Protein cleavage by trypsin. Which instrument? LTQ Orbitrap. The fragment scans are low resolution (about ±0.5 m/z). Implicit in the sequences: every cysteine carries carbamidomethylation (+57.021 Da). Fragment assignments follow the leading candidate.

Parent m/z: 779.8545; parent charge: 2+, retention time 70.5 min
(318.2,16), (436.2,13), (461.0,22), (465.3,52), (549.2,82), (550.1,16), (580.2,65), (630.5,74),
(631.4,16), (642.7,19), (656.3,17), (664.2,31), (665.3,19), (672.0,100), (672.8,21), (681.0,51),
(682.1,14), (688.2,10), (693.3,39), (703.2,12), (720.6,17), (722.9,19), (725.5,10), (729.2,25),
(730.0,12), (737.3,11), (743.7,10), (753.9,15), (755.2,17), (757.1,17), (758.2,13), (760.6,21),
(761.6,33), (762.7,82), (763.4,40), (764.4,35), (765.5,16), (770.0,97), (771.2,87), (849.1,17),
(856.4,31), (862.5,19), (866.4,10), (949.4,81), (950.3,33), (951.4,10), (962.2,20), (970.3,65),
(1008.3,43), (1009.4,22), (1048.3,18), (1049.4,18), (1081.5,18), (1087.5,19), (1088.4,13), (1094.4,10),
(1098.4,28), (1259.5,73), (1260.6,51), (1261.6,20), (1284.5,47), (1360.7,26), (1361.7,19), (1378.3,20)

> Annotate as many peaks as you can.
* 318.2 = y2
* 461.0 = b3
* 465.3 = y3
* 580.2 = y4
* 642.7 = y9^2+
* 693.3 = y5
* 703.2 = b5
* 722.9 = y10^2+
* 856.4 = y6
* 866.4 = b6
* 970.3 = y7
* 1094.4 = b8
* 1098.4 = y8
* 1284.5 = y9

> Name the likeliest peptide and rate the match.
NCWQNYLDFHR(+6) (prob. 0.99)

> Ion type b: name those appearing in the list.
b3, b5, b6 and b8.

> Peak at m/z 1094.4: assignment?
At m/z 1094.4 the ion is b8, which denotes the first 8 residues (NCWQNYLD), charge 1+.